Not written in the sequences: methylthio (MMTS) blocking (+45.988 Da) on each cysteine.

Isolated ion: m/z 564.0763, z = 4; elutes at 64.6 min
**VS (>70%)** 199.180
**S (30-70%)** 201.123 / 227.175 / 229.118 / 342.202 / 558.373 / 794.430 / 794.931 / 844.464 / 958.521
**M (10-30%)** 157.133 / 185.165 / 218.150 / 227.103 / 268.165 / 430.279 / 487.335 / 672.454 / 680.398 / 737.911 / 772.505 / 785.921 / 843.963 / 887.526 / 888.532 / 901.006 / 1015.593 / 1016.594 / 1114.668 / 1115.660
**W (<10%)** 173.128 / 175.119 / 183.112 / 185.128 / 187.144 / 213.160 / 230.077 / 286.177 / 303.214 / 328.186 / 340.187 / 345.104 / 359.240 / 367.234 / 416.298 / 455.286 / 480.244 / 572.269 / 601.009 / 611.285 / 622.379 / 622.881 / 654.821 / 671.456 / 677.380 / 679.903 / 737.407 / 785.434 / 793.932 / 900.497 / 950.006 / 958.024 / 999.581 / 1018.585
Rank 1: ILIDLVNDDKVQDTLAALRK (99%)
PTMs: none
Elemental formula: C99H173N27O32
Bond coverage: 11 of 19
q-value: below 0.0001
Source protein: Uncharacterized protein LOC103508016 (LOC103508016, A0A1S3CZ45)
Precursor neutral mass: 2252.276 Da
Order taken from the database: I3-D4, L5-V6, N7-V11, R19-K20
Annotation:
m/z 199.180: a2
m/z 227.175: b2
m/z 342.202: LID internal
m/z 558.373: y5
m/z 487.335: y4
m/z 772.505: y7
m/z 1015.593: y9
m/z 887.526: y8
m/z 268.165: TLA-18 internal
m/z 671.456: y6
m/z 793.932: y14^2+
m/z 328.186: DLV internal
m/z 455.286: b4
m/z 345.104: NDD internal
m/z 286.177: TLA internal
m/z 416.298: y3
m/z 303.214: y2

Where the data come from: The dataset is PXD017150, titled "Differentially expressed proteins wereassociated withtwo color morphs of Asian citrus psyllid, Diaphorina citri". Biological source: Diaphorina citri. The enzyme used for digestion was trypsin. These spectra were measured on Q Exactive.